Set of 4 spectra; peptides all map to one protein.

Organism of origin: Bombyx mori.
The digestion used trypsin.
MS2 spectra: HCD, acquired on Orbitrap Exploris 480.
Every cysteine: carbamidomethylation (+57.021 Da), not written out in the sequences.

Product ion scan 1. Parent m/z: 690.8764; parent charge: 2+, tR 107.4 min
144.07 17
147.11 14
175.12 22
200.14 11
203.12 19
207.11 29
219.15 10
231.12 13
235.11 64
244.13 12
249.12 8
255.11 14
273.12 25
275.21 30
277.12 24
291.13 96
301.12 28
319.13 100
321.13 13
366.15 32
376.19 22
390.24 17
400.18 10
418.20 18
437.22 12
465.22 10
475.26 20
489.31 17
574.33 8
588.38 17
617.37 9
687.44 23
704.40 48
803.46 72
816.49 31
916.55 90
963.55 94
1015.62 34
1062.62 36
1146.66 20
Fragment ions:
175.12 y1
207.11 a2
235.11 b2
366.15 b3
437.22 a4
465.22 b4
617.37 y5
704.40 y6
803.46 y7
916.55 y8
1015.62 y9
1146.66 y10
Call: YAMVIVSSILER
Match confidence: very likely, 90%

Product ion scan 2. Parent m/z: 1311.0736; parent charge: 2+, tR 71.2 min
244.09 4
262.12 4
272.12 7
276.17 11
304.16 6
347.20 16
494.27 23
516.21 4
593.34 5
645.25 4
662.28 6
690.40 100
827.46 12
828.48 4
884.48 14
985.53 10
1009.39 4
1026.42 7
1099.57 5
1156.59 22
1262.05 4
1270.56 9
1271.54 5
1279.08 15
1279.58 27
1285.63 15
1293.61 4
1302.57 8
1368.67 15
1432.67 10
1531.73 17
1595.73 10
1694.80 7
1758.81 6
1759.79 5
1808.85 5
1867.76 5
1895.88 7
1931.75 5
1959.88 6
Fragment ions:
244.09 internal NE
262.12 internal FN
272.12 b3
276.17 y2
347.20 y3
494.27 y4
516.21 b5-NH3
593.34 y5
645.25 b6-NH3
662.28 b6
690.40 y6
827.46 y7
884.48 y8
985.53 y9
1009.39 b9-NH3
1026.42 b9
1099.57 y10
1156.59 y11
1279.08 p-CH4SO++
1279.58 p-CH4SO++ 13C
1285.63 y12
1302.57 p-NH3++
1368.67 y13-CH4SO
1432.67 y13
1531.73 y14-CH4SO
1595.73 y14
1694.80 y15-CH4SO
1758.81 y15
1808.85 y16-CH4SO
1867.76 b17-CH4SO
1895.88 y17-CH4SO
1931.75 b17
1959.88 y17
Call: VGDFNESNYYM[Oxidation]EGNTGHPVFATR
Match confidence: near certain, 99%

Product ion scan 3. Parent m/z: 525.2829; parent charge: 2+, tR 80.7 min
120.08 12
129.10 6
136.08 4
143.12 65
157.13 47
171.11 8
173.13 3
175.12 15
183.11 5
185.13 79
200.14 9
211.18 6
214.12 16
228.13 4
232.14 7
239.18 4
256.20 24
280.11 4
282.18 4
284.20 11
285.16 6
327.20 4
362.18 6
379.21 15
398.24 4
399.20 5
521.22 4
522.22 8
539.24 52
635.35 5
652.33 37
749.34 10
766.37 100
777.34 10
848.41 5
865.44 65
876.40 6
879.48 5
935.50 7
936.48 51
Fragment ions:
120.08 imm(F)
143.12 internal AV-CO
157.13 a2
171.11 internal AV
175.12 y1
185.13 b2
200.14 internal NI-CO
214.12 internal VN
228.13 internal NI
232.14 y2
256.20 a3
284.20 b3
285.16 internal AVN
327.20 internal VNI
362.18 y3-NH3
379.21 y3
398.24 b4
522.22 y4-NH3
539.24 y4
652.33 y5
749.34 y6-NH3
766.37 y6
848.41 y7-NH3
865.44 y7
936.48 y8
Call: IAVNICFGR
Match confidence: near certain, 99%

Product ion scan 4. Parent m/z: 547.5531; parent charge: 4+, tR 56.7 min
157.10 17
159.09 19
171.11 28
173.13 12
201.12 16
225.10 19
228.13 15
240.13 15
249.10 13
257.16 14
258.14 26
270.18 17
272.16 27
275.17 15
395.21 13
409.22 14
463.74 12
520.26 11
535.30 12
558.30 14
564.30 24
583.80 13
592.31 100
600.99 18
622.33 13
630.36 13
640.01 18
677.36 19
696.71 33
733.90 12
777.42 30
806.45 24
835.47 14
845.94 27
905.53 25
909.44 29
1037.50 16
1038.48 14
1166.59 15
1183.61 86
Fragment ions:
157.10 b2
171.11 internal GI
173.13 internal SI-CO
201.12 internal SI
225.10 internal HS
228.13 internal VQ
257.16 y2-H2O
258.14 y2-NH3
270.18 b3
272.16 internal SIA
275.17 y2
395.21 y10+++
409.22 internal HSIA
564.30 y15+++
583.80 y10-NH3++
592.31 y10++
640.01 y17+++
677.36 y12++
696.71 y19+++
733.90 y13++
777.42 y14++
835.47 b16++
845.94 y15++
905.53 b9
1166.59 y10-NH3
1183.61 y10
Call: VGIVQHSIAVPTDRPVNEQK
Match confidence: near certain, 99%

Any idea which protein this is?
Beta-ureidopropionase (100329149, D2Y5R5).

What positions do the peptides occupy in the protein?
VGIVQHSIAVPTDRPVNEQK (74-93), YAMVIVSSILER (158-169), VGDFNESNYYMEGNTGHPVFATR (202-224), IAVNICFGR (228-236).

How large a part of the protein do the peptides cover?
Of 391 residues, they cover 64 (16%).